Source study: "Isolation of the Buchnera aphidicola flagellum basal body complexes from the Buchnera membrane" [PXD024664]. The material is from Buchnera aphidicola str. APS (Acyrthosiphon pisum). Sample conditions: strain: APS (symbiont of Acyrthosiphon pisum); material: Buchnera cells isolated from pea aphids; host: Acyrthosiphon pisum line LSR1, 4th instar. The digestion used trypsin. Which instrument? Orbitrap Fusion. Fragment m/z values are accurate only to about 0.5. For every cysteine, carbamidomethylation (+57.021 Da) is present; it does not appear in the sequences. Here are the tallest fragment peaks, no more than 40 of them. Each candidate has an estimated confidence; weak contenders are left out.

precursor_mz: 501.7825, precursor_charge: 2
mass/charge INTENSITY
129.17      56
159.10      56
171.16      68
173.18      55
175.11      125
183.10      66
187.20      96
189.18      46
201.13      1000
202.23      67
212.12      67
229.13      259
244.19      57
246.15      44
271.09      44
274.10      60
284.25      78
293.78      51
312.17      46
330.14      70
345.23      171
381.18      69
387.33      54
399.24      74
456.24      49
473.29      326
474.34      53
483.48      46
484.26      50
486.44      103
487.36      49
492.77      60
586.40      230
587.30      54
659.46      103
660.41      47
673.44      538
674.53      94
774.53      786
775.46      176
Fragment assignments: 175.11 = y1, 345.23 = y3, 473.29 = y4, 586.40 = y5, 293.78 = y5(2+), 673.44 = y6, 774.53 = y7, 229.13 = b2, 330.14 = b3, 271.09 = y2-NH3, 456.24 = y4-NH3, 212.12 = b2-NH3, 312.17 = b3-H2O, 399.24 = b4-H2O, 201.13 = a2, 492.77 = precursor-H2O(2+), 474.34 = y4 13C, 587.30 = y5 13C, 674.53 = y6 13C, 775.46 = y7 13C
Best candidate: DLTSIQGIR (0.99)
Chemical formula: C42H75N13O15
Error: -0.1 ppm
Bonds covered: 6 of 8
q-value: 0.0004
Observed mass: 1001.550 Da